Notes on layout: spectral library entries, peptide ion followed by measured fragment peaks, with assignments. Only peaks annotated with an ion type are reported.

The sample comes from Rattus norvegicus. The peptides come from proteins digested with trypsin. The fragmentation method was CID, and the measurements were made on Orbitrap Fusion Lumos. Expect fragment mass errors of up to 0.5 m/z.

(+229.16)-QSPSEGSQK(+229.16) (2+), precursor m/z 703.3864
[330.27, 13] [a1]
[358.20, 48] [b1]
[376.26, 13] [y1]
[417.25, 13] [a2]
[445.24, 36] [b2]
[504.26, 9] [y2]
[591.34, 7] [y3]
[648.37, 48] [y4]
[694.57, 89] [p-18^2]
[758.35, 33] [b5]
[777.43, 8] [y5]
[864.45, 10] [y6]
[902.42, 8] [b7]
[961.55, 100] [y7]
[1048.53, 94] [y8]
[1049.51, 8] [y8+i]
How sure: 99%